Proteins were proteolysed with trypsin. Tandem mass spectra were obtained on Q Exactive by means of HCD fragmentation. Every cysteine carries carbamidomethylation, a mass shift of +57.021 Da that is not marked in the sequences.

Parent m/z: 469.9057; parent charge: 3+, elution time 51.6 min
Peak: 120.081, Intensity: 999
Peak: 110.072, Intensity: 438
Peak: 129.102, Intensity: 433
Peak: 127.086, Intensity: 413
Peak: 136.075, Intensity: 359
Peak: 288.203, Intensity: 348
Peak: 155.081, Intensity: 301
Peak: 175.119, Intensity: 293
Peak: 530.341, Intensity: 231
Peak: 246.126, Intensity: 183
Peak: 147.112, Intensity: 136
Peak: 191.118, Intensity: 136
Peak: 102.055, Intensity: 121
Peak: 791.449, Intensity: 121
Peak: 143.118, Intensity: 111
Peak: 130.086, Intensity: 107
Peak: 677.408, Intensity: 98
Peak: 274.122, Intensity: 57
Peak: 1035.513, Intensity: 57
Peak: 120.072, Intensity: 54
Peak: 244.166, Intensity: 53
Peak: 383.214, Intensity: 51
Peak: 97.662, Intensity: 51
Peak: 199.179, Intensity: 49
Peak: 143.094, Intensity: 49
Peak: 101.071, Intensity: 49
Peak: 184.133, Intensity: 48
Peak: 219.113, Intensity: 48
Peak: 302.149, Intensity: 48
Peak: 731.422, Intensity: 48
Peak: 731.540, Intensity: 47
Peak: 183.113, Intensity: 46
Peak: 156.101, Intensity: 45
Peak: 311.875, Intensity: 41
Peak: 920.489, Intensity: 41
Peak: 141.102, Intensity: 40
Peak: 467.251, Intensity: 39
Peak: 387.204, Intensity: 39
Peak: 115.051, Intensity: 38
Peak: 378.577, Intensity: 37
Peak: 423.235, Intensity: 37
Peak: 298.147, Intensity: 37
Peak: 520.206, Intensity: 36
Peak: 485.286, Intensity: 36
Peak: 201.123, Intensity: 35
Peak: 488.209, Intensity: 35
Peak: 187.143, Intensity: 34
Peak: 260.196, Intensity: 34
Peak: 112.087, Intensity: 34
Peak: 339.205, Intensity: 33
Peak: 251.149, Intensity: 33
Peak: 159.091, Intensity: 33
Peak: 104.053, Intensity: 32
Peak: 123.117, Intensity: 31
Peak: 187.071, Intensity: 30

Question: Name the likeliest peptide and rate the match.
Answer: GPFADENFK(gg)LR - 0.99

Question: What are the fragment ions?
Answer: 120.081 immonium F, 127.086 a2, 288.203 y2, 155.081 b2, 175.119 y1, 530.341 y3, 191.118 FA-28 internal, 102.055 immonium E, 791.449 y5, 677.408 y4, 1035.513 y7, 219.113 FA internal, 302.149 b3, 920.489 y6, 488.209 b5, 112.087 immonium R-17, 339.205 y4^2, 187.071 AD internal